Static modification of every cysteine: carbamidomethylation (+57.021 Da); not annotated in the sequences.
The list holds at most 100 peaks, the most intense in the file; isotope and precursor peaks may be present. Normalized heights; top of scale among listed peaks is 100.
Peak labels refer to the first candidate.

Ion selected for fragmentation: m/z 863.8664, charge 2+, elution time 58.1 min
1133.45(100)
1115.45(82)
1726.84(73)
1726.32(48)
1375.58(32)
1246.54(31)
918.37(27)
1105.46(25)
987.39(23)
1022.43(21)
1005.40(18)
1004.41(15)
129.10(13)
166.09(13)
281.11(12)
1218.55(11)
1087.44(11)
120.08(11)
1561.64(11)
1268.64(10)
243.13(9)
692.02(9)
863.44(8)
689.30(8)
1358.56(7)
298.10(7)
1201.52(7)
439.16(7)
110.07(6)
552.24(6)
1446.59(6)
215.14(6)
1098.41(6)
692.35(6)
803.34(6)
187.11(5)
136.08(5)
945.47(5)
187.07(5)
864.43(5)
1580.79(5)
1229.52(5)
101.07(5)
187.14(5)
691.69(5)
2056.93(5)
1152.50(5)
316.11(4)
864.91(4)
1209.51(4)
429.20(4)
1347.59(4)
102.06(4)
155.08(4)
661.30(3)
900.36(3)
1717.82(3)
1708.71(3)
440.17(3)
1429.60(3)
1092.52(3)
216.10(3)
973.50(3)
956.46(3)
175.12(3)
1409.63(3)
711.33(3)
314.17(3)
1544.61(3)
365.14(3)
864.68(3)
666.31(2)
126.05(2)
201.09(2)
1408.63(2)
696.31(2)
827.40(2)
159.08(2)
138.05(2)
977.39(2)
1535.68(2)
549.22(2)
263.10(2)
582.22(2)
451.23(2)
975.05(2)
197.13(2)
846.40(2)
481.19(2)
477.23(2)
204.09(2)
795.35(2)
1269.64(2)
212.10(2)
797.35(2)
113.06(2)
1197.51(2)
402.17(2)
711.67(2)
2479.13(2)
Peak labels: {"166.09": "y1", "281.11": "y2", "481.19": "y4", "187.07": "b2", "439.16": "b4", "552.24": "b5", "689.30": "b6", "803.34": "b7", "402.17": "b7++", "918.37": "b8", "1005.40": "b9", "1133.45": "b10", "1246.54": "b11", "1375.58": "b12", "1561.64": "b14", "263.10": "y2-H2O", "900.36": "b8-H2O", "987.39": "b9-H2O", "1115.45": "b10-H2O", "1229.52": "b11-NH3", "1358.56": "b12-NH3", "1429.60": "b13-NH3", "1544.61": "b14-NH3", "102.06": "a1", "159.08": "a2", "661.30": "a6", "1105.46": "a10", "1218.55": "a11", "1347.59": "a12", "201.09": "EA internal", "215.14": "IE-CO internal", "216.10": "SQ internal", "243.13": "IE internal", "298.10": "EAD-H2O internal", "314.17": "IEA internal", "316.11": "EAD internal", "429.20": "IEAD internal", "110.07": "imm H", "120.08": "imm F"}
Call: [Acetyl]-SGDHLHNDSQIEADF (prob. 99%)
Modifications: acetylation on the N-terminus
Calculated monoisotopic mass: 1725.7231 Da
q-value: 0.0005
Protein match: DNA topoisomerase 1 (Top1, Q04750)
Residues: 2-16
Measured neutral mass: 1725.718 Da

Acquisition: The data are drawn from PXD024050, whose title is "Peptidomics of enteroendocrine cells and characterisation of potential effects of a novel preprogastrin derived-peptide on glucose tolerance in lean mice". The biological material was derived from Mus musculus. A protease was not used on the sample before the peptides were measured. What were the spectra measured on? Q Exactive.